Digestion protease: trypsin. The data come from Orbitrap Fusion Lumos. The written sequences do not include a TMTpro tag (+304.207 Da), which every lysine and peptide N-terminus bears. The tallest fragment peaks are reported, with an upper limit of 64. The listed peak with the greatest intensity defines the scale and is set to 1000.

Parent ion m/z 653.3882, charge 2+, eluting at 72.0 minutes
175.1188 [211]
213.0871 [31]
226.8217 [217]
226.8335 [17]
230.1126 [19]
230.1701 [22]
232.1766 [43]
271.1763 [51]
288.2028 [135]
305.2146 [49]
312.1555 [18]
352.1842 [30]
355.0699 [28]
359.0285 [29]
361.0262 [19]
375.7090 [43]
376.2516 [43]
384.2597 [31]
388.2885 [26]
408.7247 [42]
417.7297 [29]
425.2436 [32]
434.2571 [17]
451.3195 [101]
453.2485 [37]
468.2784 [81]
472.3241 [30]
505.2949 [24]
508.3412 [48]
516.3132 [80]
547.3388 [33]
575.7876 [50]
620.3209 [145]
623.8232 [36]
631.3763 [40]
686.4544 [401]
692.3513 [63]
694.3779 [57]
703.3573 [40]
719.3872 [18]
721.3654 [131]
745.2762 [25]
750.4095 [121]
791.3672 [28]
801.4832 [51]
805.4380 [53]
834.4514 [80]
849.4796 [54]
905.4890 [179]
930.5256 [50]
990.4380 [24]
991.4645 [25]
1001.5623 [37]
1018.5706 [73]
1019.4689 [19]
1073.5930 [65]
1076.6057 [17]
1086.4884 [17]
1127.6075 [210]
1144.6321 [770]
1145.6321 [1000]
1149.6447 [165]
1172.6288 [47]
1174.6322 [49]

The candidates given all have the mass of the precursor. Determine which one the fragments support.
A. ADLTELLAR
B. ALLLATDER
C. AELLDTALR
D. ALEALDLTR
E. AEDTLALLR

Answer: E
In terms of matched b and y ions, the counts are 5 for A, 3 for B, 7 for C, 3 for D and 13 for E.

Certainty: 0.99
What each peak is: 175.1188 [y1], 271.1763 [y2-NH3], 288.2028 [y2], 305.2146 [whole tag], 376.2516 [b1], 384.2597 [y3-NH3], 472.3241 [y4], 505.2949 [b2], 620.3209 [b3], 686.4544 [y6], 703.3573 [b4-H2O], 721.3654 [b4], 801.4832 [y7], 834.4514 [b5], 905.4890 [b6], 930.5256 [y8], 1018.5706 [b7]